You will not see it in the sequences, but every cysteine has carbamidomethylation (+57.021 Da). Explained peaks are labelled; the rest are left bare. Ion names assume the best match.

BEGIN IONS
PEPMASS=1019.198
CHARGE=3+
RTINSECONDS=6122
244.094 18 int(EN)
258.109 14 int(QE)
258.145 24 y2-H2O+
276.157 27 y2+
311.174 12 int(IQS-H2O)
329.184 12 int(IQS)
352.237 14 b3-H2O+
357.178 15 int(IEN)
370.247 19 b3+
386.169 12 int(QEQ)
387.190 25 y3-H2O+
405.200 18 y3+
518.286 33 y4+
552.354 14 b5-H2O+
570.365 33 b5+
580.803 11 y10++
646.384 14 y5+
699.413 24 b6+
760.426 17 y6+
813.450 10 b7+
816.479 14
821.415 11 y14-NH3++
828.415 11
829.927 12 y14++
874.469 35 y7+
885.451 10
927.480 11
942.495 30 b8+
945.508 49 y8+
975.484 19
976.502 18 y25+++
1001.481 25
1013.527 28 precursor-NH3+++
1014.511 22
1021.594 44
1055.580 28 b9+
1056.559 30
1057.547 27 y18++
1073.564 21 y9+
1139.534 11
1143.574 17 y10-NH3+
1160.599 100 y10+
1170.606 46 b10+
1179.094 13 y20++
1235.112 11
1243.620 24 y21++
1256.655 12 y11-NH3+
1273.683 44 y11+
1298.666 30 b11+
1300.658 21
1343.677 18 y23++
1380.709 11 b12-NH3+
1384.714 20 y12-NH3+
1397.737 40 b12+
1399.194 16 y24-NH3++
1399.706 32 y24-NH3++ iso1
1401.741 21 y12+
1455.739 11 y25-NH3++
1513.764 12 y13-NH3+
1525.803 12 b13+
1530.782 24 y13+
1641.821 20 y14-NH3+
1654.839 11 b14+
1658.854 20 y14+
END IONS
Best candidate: KIQSIENELDQVQEQLSQANNKLEEK, probability 99%
Molecular formula: C128H215N37O49
Calculated mass: 3054.5469 Da
Cleavages seen: 22 of 25
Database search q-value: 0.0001
Protein's organism: Ixodes scapularis
Stretches of unproven order: I2-Q3, S4-I5, E25-K26

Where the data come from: Organisms in this study: Ixodes scapularis and Oryctolagus cuniculus. Enzymatic digestion was performed using trypsin. Recorded on Q Exactive HF.